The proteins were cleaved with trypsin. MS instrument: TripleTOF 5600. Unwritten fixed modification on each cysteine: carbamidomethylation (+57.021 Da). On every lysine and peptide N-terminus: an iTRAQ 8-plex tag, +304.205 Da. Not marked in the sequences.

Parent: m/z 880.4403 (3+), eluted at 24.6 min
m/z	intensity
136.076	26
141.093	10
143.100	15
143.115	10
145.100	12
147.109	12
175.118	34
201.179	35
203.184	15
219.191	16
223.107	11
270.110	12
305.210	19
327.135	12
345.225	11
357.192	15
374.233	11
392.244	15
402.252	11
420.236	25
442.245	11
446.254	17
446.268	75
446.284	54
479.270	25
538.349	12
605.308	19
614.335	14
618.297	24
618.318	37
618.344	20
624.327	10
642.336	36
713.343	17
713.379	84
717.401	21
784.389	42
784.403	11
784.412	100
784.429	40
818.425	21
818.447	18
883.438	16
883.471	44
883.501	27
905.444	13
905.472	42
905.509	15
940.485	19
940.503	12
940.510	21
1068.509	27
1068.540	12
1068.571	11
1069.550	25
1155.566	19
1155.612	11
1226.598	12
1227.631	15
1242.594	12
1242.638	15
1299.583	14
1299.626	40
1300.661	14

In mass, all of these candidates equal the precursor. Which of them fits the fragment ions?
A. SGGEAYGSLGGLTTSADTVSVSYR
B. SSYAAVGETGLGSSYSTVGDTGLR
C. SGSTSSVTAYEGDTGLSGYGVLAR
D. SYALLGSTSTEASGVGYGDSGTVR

Answer: B (SSYAAVGETGLGSSYSTVGDTGLR). A count of matched b and y ions gives 2 for A, 20 for B, 2 for C and 2 for D.

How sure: 0.99
Ions assigned:
imm(Y)	136.076
y1	175.118
y3	345.225
b1	392.244
y4	446.268
b2	479.270
a3	614.335
y6	618.318
b3-H2O	624.327
b3	642.336
b4	713.379
y7	717.401
b5	784.412
y8	818.447
b6	883.471
y9	905.472
b7	940.503
y10	1068.540
b8	1069.550
y11	1155.566
b10	1227.631
y12	1242.594
y13	1299.626